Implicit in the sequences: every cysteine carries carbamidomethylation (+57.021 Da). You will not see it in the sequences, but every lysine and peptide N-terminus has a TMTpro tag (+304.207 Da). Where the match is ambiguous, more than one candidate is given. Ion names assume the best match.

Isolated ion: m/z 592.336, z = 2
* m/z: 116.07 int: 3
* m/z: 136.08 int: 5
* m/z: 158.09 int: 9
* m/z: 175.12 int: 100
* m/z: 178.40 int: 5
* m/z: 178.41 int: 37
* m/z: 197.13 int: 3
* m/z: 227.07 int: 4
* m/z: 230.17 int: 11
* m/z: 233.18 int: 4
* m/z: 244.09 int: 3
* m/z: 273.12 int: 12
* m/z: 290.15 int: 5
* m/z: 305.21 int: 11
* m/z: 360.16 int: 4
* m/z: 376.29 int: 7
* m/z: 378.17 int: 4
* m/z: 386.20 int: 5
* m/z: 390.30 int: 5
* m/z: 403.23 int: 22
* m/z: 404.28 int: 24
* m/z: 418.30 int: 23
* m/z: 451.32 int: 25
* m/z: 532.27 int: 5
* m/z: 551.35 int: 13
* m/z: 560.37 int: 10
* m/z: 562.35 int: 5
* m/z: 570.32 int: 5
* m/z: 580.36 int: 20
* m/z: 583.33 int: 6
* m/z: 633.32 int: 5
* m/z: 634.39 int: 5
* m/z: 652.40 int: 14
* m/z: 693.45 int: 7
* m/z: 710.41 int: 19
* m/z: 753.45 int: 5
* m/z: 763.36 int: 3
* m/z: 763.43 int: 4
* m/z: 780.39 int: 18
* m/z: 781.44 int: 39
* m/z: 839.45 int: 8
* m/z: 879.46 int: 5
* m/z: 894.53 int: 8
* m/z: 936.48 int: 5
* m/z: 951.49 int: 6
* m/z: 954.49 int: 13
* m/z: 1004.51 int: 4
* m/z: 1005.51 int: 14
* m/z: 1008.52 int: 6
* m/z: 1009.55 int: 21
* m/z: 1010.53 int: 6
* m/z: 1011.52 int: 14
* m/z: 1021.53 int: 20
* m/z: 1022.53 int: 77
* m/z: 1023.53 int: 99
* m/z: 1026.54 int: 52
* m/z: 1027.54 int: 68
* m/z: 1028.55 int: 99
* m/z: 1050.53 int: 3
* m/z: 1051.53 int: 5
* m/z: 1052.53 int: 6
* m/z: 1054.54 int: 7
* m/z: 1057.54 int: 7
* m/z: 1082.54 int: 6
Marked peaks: y1 (175.12); y2 (290.15); y3 (403.23); y4 (532.27); y5 (633.32); y6 (780.39); b1 (404.28); b2 (551.35); b3 (652.40); b4 (781.44); b5 (894.53); b6 (1009.55); y1-NH3 (158.09); y2-NH3 (273.12); y3-NH3 (386.20); y6-NH3 (763.36); b3-H2O (634.39); b4-H2O (763.43); a1 (376.29); a4 (753.45); parent-H2O 2+ (583.33); int(FTE-H2O) (360.16); int(FTE) (378.17); whole tag (305.21)
Hits: {"VFTEIDR": 0.99}
Molecular formula: C47[13C]7H87N11[15N]2O16
Calculated monoisotopic mass: 1182.6569 Da
Share of listed intensity explained: 33%
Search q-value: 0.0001
Source protein: Conserved oligomeric Golgi complex subunit 7 (COG7, P83436)
Precursor neutral mass: 1182.657 Da

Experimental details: Biological source: Homo sapiens. The peptides come from proteins digested with trypsin. Setup: Orbitrap Fusion Lumos, HCD.